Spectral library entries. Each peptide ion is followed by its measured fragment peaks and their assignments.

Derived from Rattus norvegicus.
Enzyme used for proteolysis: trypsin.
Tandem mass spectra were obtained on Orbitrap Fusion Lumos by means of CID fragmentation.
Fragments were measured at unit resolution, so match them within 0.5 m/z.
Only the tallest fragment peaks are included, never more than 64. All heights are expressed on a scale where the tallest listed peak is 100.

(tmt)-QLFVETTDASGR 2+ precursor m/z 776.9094
1163.6/100% b8+
768.0/61% precursor-H2O++
390.2/57% y4+
744.9/57%
1394.7/49%
846.4/41% b5+
1082.5/41% y10+
618.3/37% b3+
1195.6/36% y11+
754.8/30%
717.4/29% b4+
935.4/29% y9+
358.2/25% b1+
836.3/25% y8+
707.3/24% y7+
471.3/23% b2+
744.0/22%
646.8/20%
758.5/14%
1323.6/14%
1234.6/14% b9+
755.9/13%
759.4/11%
745.9/10%
732.4/9%
330.2/9% a1+
1395.7/8%
947.5/8% b6+
763.0/8%
590.3/8% a3+
740.6/8%
753.5/7%
1145.6/7% b8-H2O+
1048.6/7% b7+
746.7/7%
703.4/7%
565.3/6%
1321.8/6% b10+
1396.9/6%
515.9/6%
727.0/6%
749.9/6%
1377.7/6%
737.0/5%
606.3/5% y6+
738.0/5%
841.4/5%
696.1/5%
1306.6/5%
520.4/5%
443.4/5% a2+
903.6/5%
764.6/5%
689.5/5% a4+
818.5/4% a5+
1305.6/4%
731.6/4%
604.0/4%
690.1/4%
230.1/4%
573.3/4%
372.2/4% y4-H2O+
821.1/4%
594.4/4%
Confidence: 0.99